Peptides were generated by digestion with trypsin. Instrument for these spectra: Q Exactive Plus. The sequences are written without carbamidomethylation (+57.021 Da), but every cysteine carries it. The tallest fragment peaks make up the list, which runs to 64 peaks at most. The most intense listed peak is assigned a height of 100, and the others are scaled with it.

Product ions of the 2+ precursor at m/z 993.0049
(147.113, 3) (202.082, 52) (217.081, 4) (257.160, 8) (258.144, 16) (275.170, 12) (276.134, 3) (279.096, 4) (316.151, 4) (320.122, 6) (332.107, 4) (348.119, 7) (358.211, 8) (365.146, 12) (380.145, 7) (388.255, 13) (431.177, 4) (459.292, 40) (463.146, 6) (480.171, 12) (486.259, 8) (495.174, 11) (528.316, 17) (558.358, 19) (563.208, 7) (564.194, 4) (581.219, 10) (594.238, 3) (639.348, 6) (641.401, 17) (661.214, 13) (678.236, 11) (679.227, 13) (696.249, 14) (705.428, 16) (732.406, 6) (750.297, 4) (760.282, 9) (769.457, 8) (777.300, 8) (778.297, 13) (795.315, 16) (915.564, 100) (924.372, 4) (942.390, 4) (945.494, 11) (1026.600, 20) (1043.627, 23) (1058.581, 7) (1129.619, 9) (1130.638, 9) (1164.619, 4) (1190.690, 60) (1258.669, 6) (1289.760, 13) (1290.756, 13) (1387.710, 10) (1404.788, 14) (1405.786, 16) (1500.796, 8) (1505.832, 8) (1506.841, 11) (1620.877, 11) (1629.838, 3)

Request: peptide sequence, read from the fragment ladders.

A precursor at m/z 993.0049 with charge 2+ means a neutral mass of 1983.995 Da.

y ladder, starting at 19.018 for water plus a proton, read from the C-terminus:
y1 147.113: +128.095 = K
y2 275.170: +128.057 = Q
y3 388.255: +113.085 = L/I
y4 459.292: +71.037 = A
y5 558.358: +99.066 = V
y6 705.428: +147.070 = F
y8 915.564: +210.136 = a gap (could be L/I + P, in either order)
y9 1043.627: +128.063 = Q
y10 1190.690: +147.063 = F
y11 1289.760: +99.070 = V
y12 1404.788: +115.028 = D
y13 1505.832: +101.044 = T
Whole peptide (MH+) minus the last y ion: 479.17 = a stretch that the mass alone does not identify

The b series goes from the N-terminus, and its starting value is a proton (1.007):
b2 202.082: +201.075 = a gap (could be N + S, in either order)
b3 365.146: +163.064 = Y
b4 480.171: +115.025 = D
b5 581.219: +101.048 = T
b6 696.249: +115.030 = D
b7 795.315: +99.066 = V
b8 942.390: +147.075 = F

So far the sequence reads (201.075 Da)YDTDVFQ(210.136 Da)FVALQK, with masses in place of the unread parts. L stands for leucine or isoleucine, which have the same mass.

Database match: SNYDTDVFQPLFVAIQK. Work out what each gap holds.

The gap of 201.075 is SN, calculated 201.075.
The gap of 210.136 is PL, calculated 210.137.
Peptide mass: 1983.994 Da (calculated).

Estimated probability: 99%
Assigned peaks: {"y1": 147.113, "y2": 275.170, "y3": 388.255, "y4": 459.292, "y5": 558.358, "y6": 705.428, "y8": 915.564, "y9": 1043.627, "y10": 1190.690, "y11": 1289.760, "y12": 1404.788, "y13": 1505.832, "b2": 202.082, "b3": 365.146, "b4": 480.171, "b5": 581.219, "b6": 696.249, "b7": 795.315, "b8": 942.390, "y2-H2O": 257.160, "y2-NH3": 258.144, "y9-NH3": 1026.600, "b3-NH3": 348.119, "b4-NH3": 463.146, "b5-H2O": 563.208, "b5-NH3": 564.194, "b6-H2O": 678.236, "b6-NH3": 679.227, "b7-H2O": 777.300, "b8-H2O": 924.372, "internal DT": 217.081, "internal FQ": 276.134, "internal YD": 279.096, "internal TDV": 316.151, "internal DTD": 332.107, "internal PLF": 358.211, "internal YDT": 380.145, "internal DTDV": 431.177, "internal YDTD": 495.174, "internal PLFVA": 528.316, "internal PLFVAI": 641.401, "y11 isotope": 1290.756, "y12 isotope": 1405.786, "y13 isotope": 1506.841}